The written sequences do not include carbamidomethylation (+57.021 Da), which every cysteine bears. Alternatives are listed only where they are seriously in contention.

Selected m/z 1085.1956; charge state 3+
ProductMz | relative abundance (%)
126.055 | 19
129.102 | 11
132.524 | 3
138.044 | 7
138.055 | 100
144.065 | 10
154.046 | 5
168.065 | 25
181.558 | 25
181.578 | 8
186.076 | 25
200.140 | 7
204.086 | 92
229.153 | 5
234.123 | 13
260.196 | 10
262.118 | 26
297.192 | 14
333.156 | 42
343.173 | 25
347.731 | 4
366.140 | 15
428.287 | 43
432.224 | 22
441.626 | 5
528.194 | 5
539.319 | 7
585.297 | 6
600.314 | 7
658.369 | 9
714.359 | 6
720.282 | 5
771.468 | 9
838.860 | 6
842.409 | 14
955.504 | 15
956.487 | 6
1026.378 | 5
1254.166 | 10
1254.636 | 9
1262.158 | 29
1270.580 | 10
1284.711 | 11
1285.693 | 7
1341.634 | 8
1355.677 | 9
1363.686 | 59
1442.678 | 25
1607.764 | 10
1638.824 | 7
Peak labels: 260.196 -> y2 +KL, 428.287 -> y4 +PA, 658.369 -> y6 +TE, 771.468 -> y7 +L, 343.173 -> b3 +RAD, 600.314 -> b6 +GTV, 714.359 -> b7 +N, 842.409 -> b8 +Q, 955.504 -> b9 +I, 1270.580 -> b12 +EGE, 1341.634 -> b13 +A, 1442.678 -> b14 +T, 1638.824 -> b16 +PV, 539.319 -> y5-H2O, 138.055 -> ox HexNAc fragment, 144.065 -> ox HexNAc fragment, 168.065 -> ox HexNAc-2H2O, 186.076 -> ox HexNAc-H2O, 204.086 -> ox HexNAc, 366.140 -> ox HexHexNAc, 528.194 -> ox Hex2HexNAc, 1262.158 -> Y0++, 1363.686 -> Y1++, 200.140 -> int. AK, 297.192 -> int. PAK
Match: RADGTVNQIEGEATPVN(+730.26)LTEPAKL (confidence 0.90)
Monoisotopic mass: 3252.5620 Da
Explained intensity: 67%
Backbone bonds with an ion: 13 of 23
Protein: Apolipoprotein D (APOD, P05090)
Species: Homo sapiens
Observed mass: 3252.565 Da
Residues the ladder does not order: R1-D3, G4-V6, E10-E12, P15-V16, T19-E20, P21-A22, K23-L24

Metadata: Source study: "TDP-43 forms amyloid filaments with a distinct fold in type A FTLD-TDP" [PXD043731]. Derived from Homo sapiens. The proteins underwent chymotrypsin digestion. The mass spectrometer used was Orbitrap Eclipse, with HCD as the fragmentation method.